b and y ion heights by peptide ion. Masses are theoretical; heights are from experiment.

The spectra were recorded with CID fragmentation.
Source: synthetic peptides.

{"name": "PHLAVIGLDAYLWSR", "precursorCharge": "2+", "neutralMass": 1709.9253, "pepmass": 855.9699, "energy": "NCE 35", "mz_values": [262.151,348.203,419.240,448.230,518.309,561.314,575.816,631.393,632.358,688.414,724.378,725.398,795.415,801.498,807.444,910.442,916.525,987.562,1023.526,1080.547,1150.625,1193.631,1263.710,1292.700,1363.737,1449.789,1476.821,1536.821], "intensity_values": [20,70,110,90,410,100,20,470,100,160,100,50,210,260,190,300,140,90,210,1000,90,720,120,250,290,80,270,10], "label": ["y2+","b3+","b4+","y3+","b5+","y4+","b11++","b6+","b12++","b7+","y5+","b13++","y6+","b8+","y14++","y7+","b9+","b10+","y8+","y9+","b11+","y10+","b12+","y11+","y12+","b13+","y13+","b14+"]}

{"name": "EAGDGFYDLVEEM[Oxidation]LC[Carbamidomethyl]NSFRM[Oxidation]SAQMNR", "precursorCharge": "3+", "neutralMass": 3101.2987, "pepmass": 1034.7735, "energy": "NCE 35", "mz_values": [505.237,548.261,577.225,578.771,622.287,679.309,706.330,740.289,759.324,815.866,853.365,855.316,889.384,953.905,968.400,1009.467,1018.426,1067.960,1124.503,1125.478,1182.016,1196.511,1242.511,1243.567,1337.082,1365.593,1407.579,1423.106,1464.601,1472.589], "intensity_values": [67,44,44,44,67,178,44,44,156,200,67,67,200,355,400,89,1000,889,422,311,889,44,44,44,289,467,44,44,44,22], "label": ["y8++","y4+","b6+","y9++","y10++","y11++","y6+","b7+","y12++","y13++","y7+","b8+","y14++","y15++","b9+","y8+","y16++","y17++","y18++","b19++","y19++","b11+","b21++","y10+","y21++","y22++","b24++","y23++","b25++","b13+"]}

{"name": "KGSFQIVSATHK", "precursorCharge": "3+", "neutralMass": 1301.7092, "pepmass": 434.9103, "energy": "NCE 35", "mz_values": [147.113,186.124,228.632,272.148,273.156,274.645,284.172,321.682,331.187,378.224,380.721,385.219,420.224,424.237,442.253,456.257,459.756,510.280,515.788,543.289,548.283,559.304,578.809,587.814,642.357,661.367,755.441,760.435], "intensity_values": [30,10,10,120,10,120,30,180,110,110,90,100,90,120,20,120,20,10,10,1000,340,30,110,490,350,560,70,40], "label": ["y1+","b2+","y4++","y5++","b3+","b5++","y2+","y6++","b6++","y7++","b7++","y3+","b4+","b8++","y8++","y4+","b9++","b10++","y9++","y5+","b5+","y10++","b11++","y11++","y6+","b6+","y7+","b7+"]}

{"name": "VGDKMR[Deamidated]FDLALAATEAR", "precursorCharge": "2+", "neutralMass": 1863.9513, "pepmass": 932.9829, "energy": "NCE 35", "mz_values": [375.199,400.219,458.267,476.246,531.260,547.283,567.784,589.314,618.321,624.326,667.857,688.345,695.363,731.405,733.377,797.424,802.442,835.413,845.927,854.938,883.449,915.526,950.440,1030.553,1063.524,1134.561,1177.621,1247.645,1318.682,1334.706,1389.719,1465.747,1490.767,1619.810,1690.847,1708.869], "intensity_values": [30,90,20,50,110,120,10,20,240,20,50,130,30,170,20,170,180,90,60,160,120,660,40,160,20,30,1000,90,70,70,50,20,20,30,10,20], "label": ["y3+","b4+","y9++","y4+","b5+","y5+","b10++","y11++","y6+","b11++","y12++","b6+","b13++","y7+","y13++","y14++","y8+","b7+","b16++","y15++","y16++","y9+","b8+","y10+","b9+","b10+","y11+","b11+","b12+","y12+","b13+","y13+","b14+","b15+","b16+","y15+"]}

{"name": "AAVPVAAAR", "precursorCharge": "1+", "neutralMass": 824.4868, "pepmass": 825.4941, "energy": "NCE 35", "mz_values": [242.150,317.193,339.203,388.230,438.271,487.299,509.308,580.345,584.352,651.382,683.420,754.457], "intensity_values": [13,77,1000,154,154,26,385,282,641,179,154,64], "label": ["b3+","y3+","b4+","y4+","b5+","y5+","b6+","b7+","y6+","b8+","y7+","y8+"]}

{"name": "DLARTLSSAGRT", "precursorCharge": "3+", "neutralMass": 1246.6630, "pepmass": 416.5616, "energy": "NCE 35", "mz_values": [202.616,229.118,246.132,289.648,300.155,333.188,335.698,379.214,422.730,456.257,458.248,474.765,491.257,510.283,557.304,564.810,578.289,670.388,757.420], "intensity_values": [40,260,120,120,20,340,280,160,20,40,240,60,200,1000,20,40,300,120,60], "label": ["y4++","b2+","y5++","y6++","b3+","y3+","b6++","b7++","b8++","b4+","b9++","y9++","y5+","y10++","b5+","b11++","y6+","b6+","b7+"]}